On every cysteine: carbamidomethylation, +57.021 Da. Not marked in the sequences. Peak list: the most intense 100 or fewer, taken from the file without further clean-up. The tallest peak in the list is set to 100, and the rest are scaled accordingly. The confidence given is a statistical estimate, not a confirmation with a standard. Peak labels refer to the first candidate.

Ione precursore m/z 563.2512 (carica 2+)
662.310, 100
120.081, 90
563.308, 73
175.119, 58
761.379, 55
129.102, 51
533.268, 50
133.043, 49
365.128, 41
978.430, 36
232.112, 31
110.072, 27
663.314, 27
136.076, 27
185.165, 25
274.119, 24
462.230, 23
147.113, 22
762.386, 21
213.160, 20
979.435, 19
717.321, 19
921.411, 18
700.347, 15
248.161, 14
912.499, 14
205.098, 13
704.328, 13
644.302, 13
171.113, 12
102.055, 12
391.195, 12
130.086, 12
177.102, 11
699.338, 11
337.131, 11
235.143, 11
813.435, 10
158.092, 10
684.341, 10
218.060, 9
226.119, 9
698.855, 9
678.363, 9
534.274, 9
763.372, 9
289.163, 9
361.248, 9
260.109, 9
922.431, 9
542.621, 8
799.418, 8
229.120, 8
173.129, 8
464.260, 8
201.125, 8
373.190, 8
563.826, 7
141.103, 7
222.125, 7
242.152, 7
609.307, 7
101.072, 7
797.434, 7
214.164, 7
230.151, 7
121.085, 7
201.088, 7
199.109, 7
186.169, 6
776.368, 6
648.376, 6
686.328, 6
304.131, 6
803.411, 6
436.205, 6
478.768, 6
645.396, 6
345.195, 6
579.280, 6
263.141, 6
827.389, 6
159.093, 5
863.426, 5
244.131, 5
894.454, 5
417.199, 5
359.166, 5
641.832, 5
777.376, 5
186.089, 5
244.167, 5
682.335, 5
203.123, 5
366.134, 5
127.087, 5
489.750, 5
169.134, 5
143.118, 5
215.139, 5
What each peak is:
175.119	y1 +R
391.195	y3 +TD
462.230	y4 +A
533.268	y5 +A
662.310	y6 +E
761.379	y7 +V
921.411	y8 +C
978.430	y9 +G
205.098	b2 +FG
365.128	b3 +C
158.092	y1-NH3
644.302	y6-H2O
177.102	a2
337.131	a3
226.119	AAT-H2O internal
244.131	AAT internal
102.055	immonium E
120.081	immonium F
133.043	immonium C(cam)
121.085	immonium F 13C
366.134	b3 13C
534.274	y5 13C
663.314	y6 13C
762.386	y7 13C
979.435	y9 13C
Best hit: FGCVEAATDR
Confidence in the match: firm, 99%
Modifications: only the fixed ones
Formula: C46H72N14O17S
Error: -3.7 ppm
Cleavages seen: 8 of 9
Protein match: Cathepsin B-like cysteine proteinase (DPMN_021154, A0A9D4SAV5)
Residues: 116-125
Measured neutral mass: 1124.488 Da
Specificity: one end was not made by the enzyme

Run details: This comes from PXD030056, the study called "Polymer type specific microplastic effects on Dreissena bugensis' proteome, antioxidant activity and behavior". Organism of origin: Dreissena rostriformis bugensis. The sample: material: digestive gland. The digesting enzyme was trypsin. Acquisition instrument: Q Exactive HF-X.